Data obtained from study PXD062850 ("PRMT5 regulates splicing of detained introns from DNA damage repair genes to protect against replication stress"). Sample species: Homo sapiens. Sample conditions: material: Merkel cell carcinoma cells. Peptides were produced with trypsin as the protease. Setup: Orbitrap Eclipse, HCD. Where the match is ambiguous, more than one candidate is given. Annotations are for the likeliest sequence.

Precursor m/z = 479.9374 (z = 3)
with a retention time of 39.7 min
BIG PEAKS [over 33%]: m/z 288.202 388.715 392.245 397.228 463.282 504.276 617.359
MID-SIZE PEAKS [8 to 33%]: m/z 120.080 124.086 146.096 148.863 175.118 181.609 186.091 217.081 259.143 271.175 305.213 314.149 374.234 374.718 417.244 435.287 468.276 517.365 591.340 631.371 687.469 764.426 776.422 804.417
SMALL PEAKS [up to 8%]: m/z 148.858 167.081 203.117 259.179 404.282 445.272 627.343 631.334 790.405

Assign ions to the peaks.
y(4)+ (504.276); y(2)+ (288.202); y(5)+ (617.359); b(2)+ (463.282); b(1)+ (392.245); y(1)+ (175.118); b(3)+ (591.340); y(2)-NH3+ (271.175); Imm-F (120.080); whole tag (305.213); a(2)+ (435.287); b(5)-NH3+ (804.417); y(3)+ (417.244); y(6)+ (764.426); internal-SE (217.081); b(2)-H2O+ (445.272)

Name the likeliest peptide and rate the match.
[+304.2071]-SAQT[-18.0106]FLSEIR
Probability: 0.90